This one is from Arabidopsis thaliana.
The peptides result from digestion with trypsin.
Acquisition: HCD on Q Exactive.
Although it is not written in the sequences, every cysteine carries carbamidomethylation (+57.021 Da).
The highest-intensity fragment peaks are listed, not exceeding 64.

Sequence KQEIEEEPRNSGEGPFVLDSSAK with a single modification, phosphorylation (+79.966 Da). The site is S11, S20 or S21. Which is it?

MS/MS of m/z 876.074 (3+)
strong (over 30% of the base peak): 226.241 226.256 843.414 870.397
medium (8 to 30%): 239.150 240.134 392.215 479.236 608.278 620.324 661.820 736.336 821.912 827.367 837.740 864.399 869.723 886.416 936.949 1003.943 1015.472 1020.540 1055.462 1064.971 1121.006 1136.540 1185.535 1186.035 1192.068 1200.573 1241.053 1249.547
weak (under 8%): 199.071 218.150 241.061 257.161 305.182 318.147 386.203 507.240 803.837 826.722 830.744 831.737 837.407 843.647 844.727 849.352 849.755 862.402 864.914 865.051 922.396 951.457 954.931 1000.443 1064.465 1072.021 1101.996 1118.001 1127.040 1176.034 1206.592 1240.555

The ions y4 at 392.215, b17^2+ at 1003.943 and y10 at 1020.540 fit S11 and not S20. Agreement with y4 at 392.215, b17^2+ at 1003.943 and y10 at 1020.540 is found for S11 but not for S21. S11 is the modified position, so the peptide reads KQEIEEEPRNS(ph)GEGPFVLDSSAK.

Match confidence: 0.99
Ions assigned: [(218.15, "y2"), (239.15, "b2-18"), (240.13, "b2-17"), (257.16, "b2"), (305.18, "y3"), (386.20, "b3"), (392.22, "y4"), (507.24, "y5"), (620.32, "y6"), (661.82, "b11-98^2+"), (803.84, "b13^2+"), (821.91, "y16-98^2+"), (843.41, "p-98^3+"), (870.40, "p-17^3+"), (886.42, "b7"), (1003.94, "b17^2+"), (1015.47, "y19-98^2+"), (1020.54, "y10"), (1055.46, "y19-18^2+"), (1064.47, "y19^2+"), (1064.97, "y19^2+ isotope"), (1072.02, "y20-98^2+"), (1118.00, "b19^2+"), (1121.01, "y20^2+"), (1136.54, "y21-98^2+"), (1185.54, "y21^2+"), (1186.04, "y21^2+ isotope"), (1200.57, "y22-98^2+"), (1206.59, "y12"), (1240.56, "b22^2+"), (1241.05, "y22-17^2+"), (1249.55, "y22^2+")]